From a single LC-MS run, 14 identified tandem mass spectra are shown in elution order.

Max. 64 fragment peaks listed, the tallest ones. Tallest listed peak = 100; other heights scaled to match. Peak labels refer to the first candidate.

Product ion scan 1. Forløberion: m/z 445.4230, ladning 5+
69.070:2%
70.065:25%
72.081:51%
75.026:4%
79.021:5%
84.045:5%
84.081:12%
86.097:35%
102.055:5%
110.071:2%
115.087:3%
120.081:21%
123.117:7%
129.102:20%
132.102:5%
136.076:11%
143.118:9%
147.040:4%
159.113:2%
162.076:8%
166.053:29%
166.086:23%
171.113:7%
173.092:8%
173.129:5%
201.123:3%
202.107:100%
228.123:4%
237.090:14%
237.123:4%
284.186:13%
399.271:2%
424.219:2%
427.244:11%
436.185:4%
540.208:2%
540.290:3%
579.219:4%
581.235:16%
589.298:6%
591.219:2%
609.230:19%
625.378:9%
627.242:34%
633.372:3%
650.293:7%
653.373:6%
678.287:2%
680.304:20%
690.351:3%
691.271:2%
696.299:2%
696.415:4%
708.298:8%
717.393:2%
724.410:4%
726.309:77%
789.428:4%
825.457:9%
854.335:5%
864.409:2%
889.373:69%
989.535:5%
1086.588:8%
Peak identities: 70.065 [immonium P], 72.081 [immonium V], 84.045 [immonium E-H2O], 84.081 [immonium K-NH3], 86.097 [immonium L/I], 102.055 [immonium E], 110.071 [immonium H], 120.081 [immonium F], 136.076 [immonium Y], 166.086 [y1], 173.129 [a2], 201.123 [b2], 690.351 [y5], 864.409 [b7], 989.535 [y8], 1086.588 [y9]
Putative peptide: ISKQEYDESGPSIVHRKCF
Certainty: high
Chemical formula: C97H151N27O31S; Monoisotopic mass: 2222.0790 Da; Intensity explained: 27%; Cleavages seen: 6 of 18; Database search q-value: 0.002; Order not fixed by the main ion series: I1-S2, K3-D7, E8-G10, S12-V14, H15-C18

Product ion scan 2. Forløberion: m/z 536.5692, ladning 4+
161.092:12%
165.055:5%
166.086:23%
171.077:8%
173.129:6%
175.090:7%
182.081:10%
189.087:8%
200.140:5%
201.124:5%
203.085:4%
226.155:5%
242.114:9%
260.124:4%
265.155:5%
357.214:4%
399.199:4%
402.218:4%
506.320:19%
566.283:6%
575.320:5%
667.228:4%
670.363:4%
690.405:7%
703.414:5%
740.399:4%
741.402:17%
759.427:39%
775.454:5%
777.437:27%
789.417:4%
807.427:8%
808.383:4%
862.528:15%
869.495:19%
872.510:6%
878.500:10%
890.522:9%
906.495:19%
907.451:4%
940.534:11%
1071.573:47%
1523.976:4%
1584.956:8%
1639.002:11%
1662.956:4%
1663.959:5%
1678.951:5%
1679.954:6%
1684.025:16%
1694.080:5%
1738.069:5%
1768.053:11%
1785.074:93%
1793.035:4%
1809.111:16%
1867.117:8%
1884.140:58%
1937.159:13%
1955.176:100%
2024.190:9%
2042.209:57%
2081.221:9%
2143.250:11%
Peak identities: 161.092 [a2], 171.077 [b2-H2O], 173.129 [int(VT-CO)], 189.087 [b2], 201.124 [int(VT)], 242.114 [b3-H2O], 260.124 [b3], 357.214 [int(LKD)], 1584.956 [y13], 1684.025 [y14], 1768.053 [y15-NH3], 1785.074 [y15], 1867.117 [y16-NH3], 1884.140 [y16], 1937.159 [y17-H2O], 1955.176 [y17], 2024.190 [y18-H2O], 2042.209 [y18], 2143.250 [parent]
Putative peptide: TSAVTVKSAIRRLKELKDQ
Certainty: high
Chemical formula: C92H167N29O29; Monoisotopic mass: 2142.2485 Da; Intensity explained: 50%; Cleavages seen: 6 of 18; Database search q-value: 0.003; Order not fixed by the main ion series: K7-Q19
Looks chimeric with: RVHLPSSIY [z=2] - 182.081 [y1], 506.320 [b4], 566.283 [y5], 690.405 [b6], 777.437 [b7], 890.522 [b8]

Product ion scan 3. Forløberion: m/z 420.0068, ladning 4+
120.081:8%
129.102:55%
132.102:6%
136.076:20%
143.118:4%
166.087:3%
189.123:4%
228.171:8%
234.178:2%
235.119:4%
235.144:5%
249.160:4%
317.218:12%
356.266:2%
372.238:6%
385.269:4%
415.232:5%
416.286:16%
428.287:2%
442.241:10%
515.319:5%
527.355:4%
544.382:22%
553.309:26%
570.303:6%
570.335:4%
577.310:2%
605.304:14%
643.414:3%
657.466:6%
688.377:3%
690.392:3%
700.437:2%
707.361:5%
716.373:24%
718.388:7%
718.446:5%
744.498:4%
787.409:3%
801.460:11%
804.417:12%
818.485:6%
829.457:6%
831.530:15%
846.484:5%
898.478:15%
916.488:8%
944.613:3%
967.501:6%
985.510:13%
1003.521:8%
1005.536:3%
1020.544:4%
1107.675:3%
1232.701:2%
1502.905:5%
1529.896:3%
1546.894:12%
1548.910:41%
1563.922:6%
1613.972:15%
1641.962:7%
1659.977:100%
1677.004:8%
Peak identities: 132.102 [y1], 136.076 [immonium Y], 189.123 [y2], 317.218 [y3], 356.266 [int(KVK)], 415.232 [b7-NH3^2], 416.286 [y4], 428.287 [int(SLKV)], 442.241 [int(GRLD)], 527.355 [y5-NH3], 544.382 [y5], 553.309 [b5-NH3], 570.335 [b5], 657.466 [y6], 716.373 [b6-NH3], 744.498 [y7], 818.485 [a7], 829.457 [b7-NH3], 831.530 [y8], 846.484 [b7], 916.488 [b8-NH3], 944.613 [y9], 1003.521 [b9-NH3], 1020.544 [b9], 1107.675 [y10], 1548.910 [y14], 1677.004 [parent]
Putative peptide: KGRLDYLSSLKVKGL
Certainty: very high
Chemical formula: C76H133N21O21; Monoisotopic mass: 1675.9985 Da; Intensity explained: 43%; Cleavages seen: 11 of 14; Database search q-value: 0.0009; Order not fixed by the main ion series: G2-D5

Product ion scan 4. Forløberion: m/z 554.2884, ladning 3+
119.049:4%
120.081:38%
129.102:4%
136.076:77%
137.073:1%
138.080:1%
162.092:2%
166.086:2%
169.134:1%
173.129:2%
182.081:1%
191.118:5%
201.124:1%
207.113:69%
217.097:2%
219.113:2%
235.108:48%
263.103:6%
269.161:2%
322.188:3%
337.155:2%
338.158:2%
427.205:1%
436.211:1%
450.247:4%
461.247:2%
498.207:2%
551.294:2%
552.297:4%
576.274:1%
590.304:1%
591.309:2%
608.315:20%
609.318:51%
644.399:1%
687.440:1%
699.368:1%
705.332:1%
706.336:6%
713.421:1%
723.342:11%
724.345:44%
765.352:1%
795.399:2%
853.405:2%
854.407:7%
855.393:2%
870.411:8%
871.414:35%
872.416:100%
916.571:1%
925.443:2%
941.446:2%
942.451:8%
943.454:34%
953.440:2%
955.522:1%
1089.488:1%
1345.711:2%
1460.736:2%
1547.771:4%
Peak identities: 136.076 [immonium Y], 173.129 [a2], 201.124 [b2], 269.161 [y2], 699.368 [y6], 706.336 [b6], 955.522 [y8], 1345.711 [y11], 1460.736 [y12], 1547.771 [y13]
Putative peptide: LSDYNIQKESTLHL
Certainty: high
Chemical formula: C73H117N19O25; Monoisotopic mass: 1659.8468 Da; Intensity explained: 15%; Cleavages seen: 6 of 13; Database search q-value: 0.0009; Order not fixed by the main ion series: Y4-I6, Q7-K8, E9-L12, H13-L14

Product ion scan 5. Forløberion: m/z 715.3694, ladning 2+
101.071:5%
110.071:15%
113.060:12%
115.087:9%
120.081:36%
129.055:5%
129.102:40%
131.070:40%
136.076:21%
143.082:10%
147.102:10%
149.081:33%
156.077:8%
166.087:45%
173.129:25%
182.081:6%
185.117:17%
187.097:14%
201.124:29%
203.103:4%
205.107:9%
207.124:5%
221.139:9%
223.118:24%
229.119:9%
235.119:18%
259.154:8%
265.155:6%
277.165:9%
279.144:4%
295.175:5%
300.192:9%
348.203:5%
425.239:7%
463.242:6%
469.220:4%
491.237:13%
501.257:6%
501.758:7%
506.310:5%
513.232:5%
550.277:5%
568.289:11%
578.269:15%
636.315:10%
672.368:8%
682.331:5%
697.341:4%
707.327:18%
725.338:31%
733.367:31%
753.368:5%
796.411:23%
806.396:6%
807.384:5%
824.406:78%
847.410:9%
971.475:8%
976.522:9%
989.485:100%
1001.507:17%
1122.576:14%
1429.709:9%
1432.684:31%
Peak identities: 110.071 [immonium H], 136.076 [immonium Y], 156.077 [y1], 173.129 [a2], 201.124 [b2], 300.192 [b3], 501.257 [y9^2], 1001.507 [y9]
Putative peptide: TVVEPYNATLSVH
Certainty: high
Chemical formula: C64H100N16O21; Monoisotopic mass: 1428.7249 Da; Intensity explained: 13%; Cleavages seen: 4 of 12; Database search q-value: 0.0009; Order not fixed by the main ion series: T1-V2, P5-V12

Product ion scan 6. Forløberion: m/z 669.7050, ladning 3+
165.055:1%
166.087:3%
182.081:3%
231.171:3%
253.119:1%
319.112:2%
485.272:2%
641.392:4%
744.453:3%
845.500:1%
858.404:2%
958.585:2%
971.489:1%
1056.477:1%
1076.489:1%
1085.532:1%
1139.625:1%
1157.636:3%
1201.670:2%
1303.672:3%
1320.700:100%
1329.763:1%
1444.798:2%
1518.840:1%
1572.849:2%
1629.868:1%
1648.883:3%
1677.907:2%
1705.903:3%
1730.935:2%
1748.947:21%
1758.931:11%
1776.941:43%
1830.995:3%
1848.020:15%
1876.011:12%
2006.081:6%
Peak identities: 231.171 [y2], 485.272 [int(LQDK)], 744.453 [b6], 845.500 [b7], 958.585 [b8], 1201.670 [b10], 1329.763 [b11], 1444.798 [b12], 1648.883 [b14], 1677.907 [a15], 1705.903 [b15], 1748.947 [a16], 1758.931 [b16-H2O], 1776.941 [b16], 1848.020 [a17], 1876.011 [b17]
Putative peptide: FAQRLKTLQDKDGFGAVL
Certainty: very high
Chemical formula: C91H147N25O26; Monoisotopic mass: 2006.0949 Da; Intensity explained: 47%; Cleavages seen: 10 of 17; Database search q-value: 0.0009; Order not fixed by the main ion series: F1-K6, Q9-D10, G13-F14

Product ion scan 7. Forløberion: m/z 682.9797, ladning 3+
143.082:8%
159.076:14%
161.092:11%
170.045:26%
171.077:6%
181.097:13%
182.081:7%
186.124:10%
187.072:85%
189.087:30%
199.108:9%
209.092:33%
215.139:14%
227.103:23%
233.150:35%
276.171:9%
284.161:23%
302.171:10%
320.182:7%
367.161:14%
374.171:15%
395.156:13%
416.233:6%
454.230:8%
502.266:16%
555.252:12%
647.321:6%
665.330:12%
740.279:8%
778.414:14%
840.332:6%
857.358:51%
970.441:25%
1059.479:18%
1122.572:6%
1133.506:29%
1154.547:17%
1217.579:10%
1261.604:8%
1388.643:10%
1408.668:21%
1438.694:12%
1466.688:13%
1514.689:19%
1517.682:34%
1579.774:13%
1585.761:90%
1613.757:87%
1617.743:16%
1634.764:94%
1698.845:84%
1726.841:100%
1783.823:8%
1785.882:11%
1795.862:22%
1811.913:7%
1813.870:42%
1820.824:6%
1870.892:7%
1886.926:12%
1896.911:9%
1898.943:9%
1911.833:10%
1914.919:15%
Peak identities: 199.108 [a2], 209.092 [b2-H2O], 227.103 [b2], 374.171 [int(PEF)], 395.156 [b4-H2O], 502.266 [int(PEFK)], 555.252 [y5], 665.330 [int(PEFKY)], 778.414 [int(PEFKYI)], 840.332 [y8-NH3], 857.358 [y8], 970.441 [y9], 1059.479 [b9-H2O], 1133.506 [y10], 1261.604 [y11], 1408.668 [y12], 1617.743 [y14-NH3], 1634.764 [y14], 1820.824 [y16], 1911.833 [b17-H2O]
Putative peptide: EPGEPEFKYIGNMHGNEV
Certainty: high
Chemical formula: C90H131N23O30S; Monoisotopic mass: 2045.9153 Da; Intensity explained: 30%; Cleavages seen: 8 of 17; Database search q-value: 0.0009; Order not fixed by the main ion series: E1-P2, G3-E4, P5-E6, G11-M13, H14-V18

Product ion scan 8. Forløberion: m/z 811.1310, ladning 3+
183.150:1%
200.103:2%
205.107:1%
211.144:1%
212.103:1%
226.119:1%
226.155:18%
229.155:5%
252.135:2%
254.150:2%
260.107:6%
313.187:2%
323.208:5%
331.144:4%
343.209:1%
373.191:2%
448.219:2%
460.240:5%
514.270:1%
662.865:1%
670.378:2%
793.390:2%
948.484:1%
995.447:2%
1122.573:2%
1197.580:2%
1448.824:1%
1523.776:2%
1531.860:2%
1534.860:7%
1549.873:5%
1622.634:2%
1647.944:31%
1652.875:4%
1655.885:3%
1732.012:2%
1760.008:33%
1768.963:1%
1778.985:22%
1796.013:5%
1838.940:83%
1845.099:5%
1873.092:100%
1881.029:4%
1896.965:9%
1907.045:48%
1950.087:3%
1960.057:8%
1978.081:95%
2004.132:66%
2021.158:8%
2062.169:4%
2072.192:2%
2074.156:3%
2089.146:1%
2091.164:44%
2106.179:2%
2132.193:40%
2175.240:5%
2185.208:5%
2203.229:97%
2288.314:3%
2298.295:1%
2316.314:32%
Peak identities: 200.103 [int(QA)], 211.144 [y2-H2O], 226.155 [b2], 229.155 [y2], 260.107 [int(MQ)], 313.187 [int(QAL)], 323.208 [b3], 331.144 [int(MQA)], 373.191 [int(LMQ)], 662.865 [y12-NH3^2], 1448.824 [b13], 1531.860 [b14-H2O], 1549.873 [b14], 1732.012 [a16], 1760.008 [b16], 1768.963 [y16-H2O], 1845.099 [a17], 1873.092 [b17], 2004.132 [b18], 2091.164 [y19-H2O], 2132.193 [b19], 2175.240 [a20], 2185.208 [b20-H2O], 2203.229 [b20], 2288.314 [a21], 2298.295 [b21-H2O], 2316.314 [b21]
Putative peptide: PKPPKPVSKMRMATPLLMQALP
Certainty: high
Chemical formula: C110H191N29O26S3; Monoisotopic mass: 2430.3677 Da; Intensity explained: 57%; Cleavages seen: 10 of 21; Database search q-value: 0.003; Order not fixed by the main ion series: P1-K2, P4-A13, P15-L16

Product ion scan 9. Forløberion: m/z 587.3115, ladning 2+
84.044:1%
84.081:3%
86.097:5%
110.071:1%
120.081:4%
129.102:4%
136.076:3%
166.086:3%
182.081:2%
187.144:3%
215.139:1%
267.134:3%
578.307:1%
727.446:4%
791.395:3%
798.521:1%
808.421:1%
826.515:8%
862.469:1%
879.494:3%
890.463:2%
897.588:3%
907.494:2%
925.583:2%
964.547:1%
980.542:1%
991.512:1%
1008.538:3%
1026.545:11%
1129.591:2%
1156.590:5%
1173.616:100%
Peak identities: 120.081 [immonium F], 166.086 [y1], 267.134 [y2], 578.307 [parent-H2O^2], 791.395 [b7-NH3], 808.421 [b7], 879.494 [a8], 890.463 [b8-NH3], 907.494 [b8], 980.542 [a9], 991.512 [b9-NH3], 1008.538 [b9], 1173.616 [parent]
Putative peptide: RSRGFGFVTF
Certainty: high
Chemical formula: C55H80N16O13; Monoisotopic mass: 1172.6091 Da; Intensity explained: 67%; Cleavages seen: 3 of 9; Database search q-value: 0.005; Order not fixed by the main ion series: R1-F7

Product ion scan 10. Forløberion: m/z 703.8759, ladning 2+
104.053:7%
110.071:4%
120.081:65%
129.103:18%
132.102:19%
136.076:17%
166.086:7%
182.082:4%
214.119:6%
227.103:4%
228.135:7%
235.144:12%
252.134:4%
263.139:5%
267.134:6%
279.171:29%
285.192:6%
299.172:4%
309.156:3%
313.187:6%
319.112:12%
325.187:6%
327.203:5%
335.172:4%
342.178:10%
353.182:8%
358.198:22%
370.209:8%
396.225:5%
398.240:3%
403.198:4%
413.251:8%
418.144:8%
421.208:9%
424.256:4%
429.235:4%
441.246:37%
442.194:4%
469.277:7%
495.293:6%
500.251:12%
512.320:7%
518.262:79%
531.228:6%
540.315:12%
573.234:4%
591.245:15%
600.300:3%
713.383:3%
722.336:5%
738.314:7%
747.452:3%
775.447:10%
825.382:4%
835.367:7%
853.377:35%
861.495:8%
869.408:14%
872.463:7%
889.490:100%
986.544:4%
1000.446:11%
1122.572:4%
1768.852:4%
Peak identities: 120.081 [immonium F], 136.076 [immonium Y], 166.086 [y1], 228.135 [int(LN)], 252.134 [int(PPG)], 267.134 [y2], 309.156 [int(NPP)], 325.187 [int(LNP)], 353.182 [int(PPGT)], 403.198 [y4-H2O], 421.208 [y4], 500.251 [y5-H2O], 518.262 [y5], 747.452 [a7], 775.447 [b7], 861.495 [a8], 872.463 [b8-NH3], 889.490 [b8], 986.544 [b9]
Putative peptide: AAYRVTLNPPGTF
Certainty: high
Chemical formula: C65H99N17O18; Monoisotopic mass: 1405.7354 Da; Intensity explained: 47%; Cleavages seen: 5 of 12; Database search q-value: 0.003; Order not fixed by the main ion series: A1-L7, P10-G11

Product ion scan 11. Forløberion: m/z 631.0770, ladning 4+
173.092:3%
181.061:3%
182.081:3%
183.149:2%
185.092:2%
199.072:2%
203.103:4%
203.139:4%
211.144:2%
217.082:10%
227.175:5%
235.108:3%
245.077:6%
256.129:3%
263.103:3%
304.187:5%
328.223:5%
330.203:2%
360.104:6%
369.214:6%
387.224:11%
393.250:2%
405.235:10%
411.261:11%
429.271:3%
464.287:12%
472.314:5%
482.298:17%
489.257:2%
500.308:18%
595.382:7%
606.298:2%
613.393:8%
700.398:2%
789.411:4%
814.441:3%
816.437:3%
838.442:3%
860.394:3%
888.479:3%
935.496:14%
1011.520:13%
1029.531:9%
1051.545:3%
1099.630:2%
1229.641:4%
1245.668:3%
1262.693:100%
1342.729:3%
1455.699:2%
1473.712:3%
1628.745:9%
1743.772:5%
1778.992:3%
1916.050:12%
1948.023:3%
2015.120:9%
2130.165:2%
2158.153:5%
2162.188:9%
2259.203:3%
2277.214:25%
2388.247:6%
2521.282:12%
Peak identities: 217.082 [a2], 245.077 [b2], 330.203 [y3], 360.104 [b3], 606.298 [int(PHENK)], 838.442 [y7], 935.496 [y8], 1245.668 [y11-H2O], 1455.699 [b12-H2O], 1473.712 [b12], 1778.992 [y15], 1916.050 [y16], 2015.120 [y17], 2162.188 [y18], 2259.203 [y19-H2O], 2277.214 [y19], 2388.247 [y20-H2O], 2521.282 [parent]
Putative peptide: DEDFVHLRVFQSLPHENKPLT
Certainty: high
Chemical formula: C114H173N31O34; Monoisotopic mass: 2520.2761 Da; Intensity explained: 28%; Cleavages seen: 9 of 20; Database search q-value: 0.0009; Order not fixed by the main ion series: D1-E2, L7-S12, H15-K18, P19-T21

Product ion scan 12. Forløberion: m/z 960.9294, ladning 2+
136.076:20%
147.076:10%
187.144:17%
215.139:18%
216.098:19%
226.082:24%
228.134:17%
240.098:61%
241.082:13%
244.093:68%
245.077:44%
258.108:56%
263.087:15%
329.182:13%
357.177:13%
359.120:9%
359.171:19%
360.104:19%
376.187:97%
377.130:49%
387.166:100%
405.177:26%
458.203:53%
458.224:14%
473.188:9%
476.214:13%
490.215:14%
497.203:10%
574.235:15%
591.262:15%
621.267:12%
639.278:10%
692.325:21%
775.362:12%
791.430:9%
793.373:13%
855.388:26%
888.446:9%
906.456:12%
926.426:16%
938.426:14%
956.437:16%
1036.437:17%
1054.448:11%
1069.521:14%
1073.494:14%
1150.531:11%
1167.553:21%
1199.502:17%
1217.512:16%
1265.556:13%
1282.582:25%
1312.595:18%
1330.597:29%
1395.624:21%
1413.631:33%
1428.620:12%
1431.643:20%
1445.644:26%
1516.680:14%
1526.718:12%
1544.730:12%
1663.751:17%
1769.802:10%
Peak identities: 136.076 [immonium Y], 187.144 [int(LT-CO)], 215.139 [int(LT)], 216.098 [int(NE-CO)], 226.082 [int(NE-H2O)], 228.134 [int(LN)], 240.098 [b2-H2O], 241.082 [b2-NH3], 244.093 [int(NE)], 245.077 [y2-H2O], 258.108 [b2], 263.087 [y2], 329.182 [int(TLN)], 357.177 [int(LNE)], 359.120 [y3-H2O], 360.104 [y3-NH3], 377.130 [y3], 387.166 [b3-H2O], 405.177 [b3], 458.203 [b4-H2O], 458.224 [int(TLNE)], 473.188 [y4-NH3], 476.214 [b4], 490.215 [y4], 497.203 [int(FAYD)], 574.235 [y5-NH3], 591.262 [y5], 621.267 [b5-H2O], 639.278 [b5], 1036.437 [b9-H2O], 1054.448 [b9], 1150.531 [y10-NH3], 1167.553 [y10], 1199.502 [b10-H2O], 1217.512 [b10], 1265.556 [y11-NH3], 1282.582 [y11], 1312.595 [b11-H2O], 1330.597 [b11], 1413.631 [b12-H2O], 1428.620 [y12-NH3], 1431.643 [b12], 1445.644 [y12], 1516.680 [y13], 1526.718 [b13-H2O], 1544.730 [b13], 1663.751 [y14], 1769.802 [b15-H2O]
Putative peptide: EQFAYDGKDYLTLNED
Certainty: very high
Chemical formula: C85H121N19O32; Monoisotopic mass: 1919.8425 Da; Intensity explained: 77%; Cleavages seen: 11 of 15; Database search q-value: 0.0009; Order not fixed by the main ion series: E1-Q2, G7-D9, E15-D16

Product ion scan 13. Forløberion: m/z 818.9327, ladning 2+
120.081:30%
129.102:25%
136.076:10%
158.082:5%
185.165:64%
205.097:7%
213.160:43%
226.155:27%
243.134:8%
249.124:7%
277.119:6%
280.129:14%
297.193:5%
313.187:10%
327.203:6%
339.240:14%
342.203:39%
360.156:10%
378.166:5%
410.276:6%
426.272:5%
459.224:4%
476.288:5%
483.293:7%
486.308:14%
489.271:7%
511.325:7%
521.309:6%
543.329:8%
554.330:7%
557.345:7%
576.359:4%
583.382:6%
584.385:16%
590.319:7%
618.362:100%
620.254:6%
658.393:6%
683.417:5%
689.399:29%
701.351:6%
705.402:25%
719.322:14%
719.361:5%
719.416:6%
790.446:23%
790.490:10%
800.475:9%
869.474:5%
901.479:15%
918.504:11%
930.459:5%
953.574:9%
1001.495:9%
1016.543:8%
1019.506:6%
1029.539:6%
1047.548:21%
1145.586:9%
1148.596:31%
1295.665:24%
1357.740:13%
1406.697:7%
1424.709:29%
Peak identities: 120.081 [immonium F], 185.165 [a2], 205.097 [int(FG)], 213.160 [b2], 226.155 [int(PK)], 243.134 [int(IE)], 249.124 [int(FT)], 277.119 [int(EF)], 280.129 [y3], 297.193 [int(APK)], 339.240 [int(PKI)], 342.203 [b3], 360.156 [int(EFT-H2O)], 378.166 [int(EFT)], 410.276 [int(APKI)], 486.308 [int(PKIF)], 489.271 [b4], 521.309 [y5], 543.329 [int(PKIFG)], 590.319 [b5], 618.362 [y6], 689.399 [y7], 701.351 [b6-H2O], 719.361 [b6], 790.446 [y8], 901.479 [y9-NH3], 918.504 [y9], 930.459 [b8-H2O], 1001.495 [b9-H2O], 1019.506 [b9], 1029.539 [y10-H2O], 1047.548 [y10], 1148.596 [y11], 1295.665 [y12], 1357.740 [b12], 1406.697 [y13-H2O], 1424.709 [y13]
Putative peptide: VIEFTEQTAPKIFGG
Certainty: very high
Chemical formula: C76H117N17O23; Monoisotopic mass: 1635.8508 Da; Intensity explained: 74%; Cleavages seen: 10 of 14; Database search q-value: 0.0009; Order not fixed by the main ion series: V1-I2, K11-I12, F13-G15

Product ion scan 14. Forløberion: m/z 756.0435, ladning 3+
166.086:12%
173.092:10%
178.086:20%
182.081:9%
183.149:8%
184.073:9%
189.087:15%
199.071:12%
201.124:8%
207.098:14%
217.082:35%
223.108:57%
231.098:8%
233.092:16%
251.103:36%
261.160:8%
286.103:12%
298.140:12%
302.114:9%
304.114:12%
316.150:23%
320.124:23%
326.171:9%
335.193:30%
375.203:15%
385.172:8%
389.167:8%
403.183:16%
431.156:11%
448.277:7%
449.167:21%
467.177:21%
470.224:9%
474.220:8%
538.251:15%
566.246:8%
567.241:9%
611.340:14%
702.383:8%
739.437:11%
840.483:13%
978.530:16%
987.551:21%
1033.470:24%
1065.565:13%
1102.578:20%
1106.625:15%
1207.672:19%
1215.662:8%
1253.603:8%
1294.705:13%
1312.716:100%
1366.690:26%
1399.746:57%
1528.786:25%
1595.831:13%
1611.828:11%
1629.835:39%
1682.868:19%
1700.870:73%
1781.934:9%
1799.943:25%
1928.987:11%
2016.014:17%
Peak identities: 173.092 [int(AT)], 189.087 [y2-H2O], 199.071 [int(SE-H2O)], 207.098 [y2], 217.082 [int(SE)], 223.108 [a2], 231.098 [int(TE)], 233.092 [b2-H2O], 251.103 [b2], 286.103 [int(SSE-H2O)], 298.140 [int(SEV-H2O)], 304.114 [int(SSE)], 316.150 [int(SEV)], 320.124 [b3-H2O], 326.171 [int(PLD)], 335.193 [y3], 389.167 [int(ATES)], 403.183 [int(SSEV)], 448.277 [y4], 449.167 [b4-H2O], 467.177 [b4], 538.251 [a5], 566.246 [b5], 611.340 [y5], 702.383 [int(PLDFTK)], 739.437 [y6], 840.483 [y7], 987.551 [y8], 1102.578 [y9], 1215.662 [y10], 1294.705 [y11-H2O], 1312.716 [y11], 1399.746 [y12], 1528.786 [y13], 1611.828 [y14-H2O], 1629.835 [y14], 1682.868 [y15-H2O], 1700.870 [y15], 1781.934 [y16-H2O], 1799.943 [y16], 1928.987 [y17], 2016.014 [y18]
Putative peptide: YSSEVATESPLDFTKYLKTS
Certainty: very high
Chemical formula: C102H156N22O36; Monoisotopic mass: 2265.1053 Da; Intensity explained: 77%; Cleavages seen: 17 of 19; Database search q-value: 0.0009; Order not fixed by the main ion series: Y1-S2, T19-S20

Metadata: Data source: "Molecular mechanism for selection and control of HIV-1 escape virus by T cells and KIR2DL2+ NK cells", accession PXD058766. The study's record names Homo sapiens and Human immunodeficiency virus 1. Recorded for this sample: strain: CD4.221-C*12:02; material: B lymphoblastoid cells; treatment: HIV-1 NL4-3 PolV472A infection; genotype: virus Pol V472A mutant; time: 3 days post infection; extract: HLA class I peptides (W6/32 immunoprecipitation); fraction: even fraction pool. Digestion: none; peptides measured without protease treatment. The mass spectrometer used for acquisition was Q Exactive HF.